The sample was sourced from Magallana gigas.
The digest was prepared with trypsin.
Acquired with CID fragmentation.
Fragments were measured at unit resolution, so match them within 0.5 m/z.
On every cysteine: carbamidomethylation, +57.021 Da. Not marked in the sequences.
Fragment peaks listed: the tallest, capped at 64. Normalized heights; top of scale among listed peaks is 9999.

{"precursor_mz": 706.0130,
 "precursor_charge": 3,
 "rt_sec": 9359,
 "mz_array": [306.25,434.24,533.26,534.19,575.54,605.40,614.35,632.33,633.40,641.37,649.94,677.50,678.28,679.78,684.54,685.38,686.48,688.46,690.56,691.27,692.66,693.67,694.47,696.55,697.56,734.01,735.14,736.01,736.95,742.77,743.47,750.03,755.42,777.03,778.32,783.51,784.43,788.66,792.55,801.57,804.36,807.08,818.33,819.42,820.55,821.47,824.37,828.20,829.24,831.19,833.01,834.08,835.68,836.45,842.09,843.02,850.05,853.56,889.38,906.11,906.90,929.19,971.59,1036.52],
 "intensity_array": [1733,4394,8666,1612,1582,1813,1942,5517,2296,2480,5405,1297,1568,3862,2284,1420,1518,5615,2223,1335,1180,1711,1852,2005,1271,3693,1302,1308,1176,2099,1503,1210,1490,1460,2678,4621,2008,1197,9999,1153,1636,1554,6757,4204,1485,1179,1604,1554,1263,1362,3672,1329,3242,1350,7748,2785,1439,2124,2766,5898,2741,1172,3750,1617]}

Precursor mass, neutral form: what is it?
The expression (m/z − 1.00728) × 3 evaluates to 2115.017 Da.

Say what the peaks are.
y2 at 306.25, y3 at 434.24, y4 at 533.26, y5 at 632.33, y6 at 818.33, y7 at 889.38, y8 at 1036.52, y9²⁺ at 575.54, b12²⁺ at 649.94, b13²⁺ at 742.77, b14²⁺ at 792.55, b15²⁺ at 842.09, b16²⁺ at 906.11, b17²⁺ at 971.59, b13-H2O²⁺ at 734.01, b14-H2O²⁺ at 783.51, b15-H2O²⁺ at 833.01, b11²⁺ or y5-H2O at 614.35, y4 isotope at 534.19, y5 isotope at 633.40, y6 isotope at 819.42

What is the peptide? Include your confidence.
DHDLGQSVDIFAWVVQMR
Match confidence: 99%

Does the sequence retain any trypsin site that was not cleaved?
No site was missed.

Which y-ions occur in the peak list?
y2, y3, y4, y5, y6, y7, y8 and y9.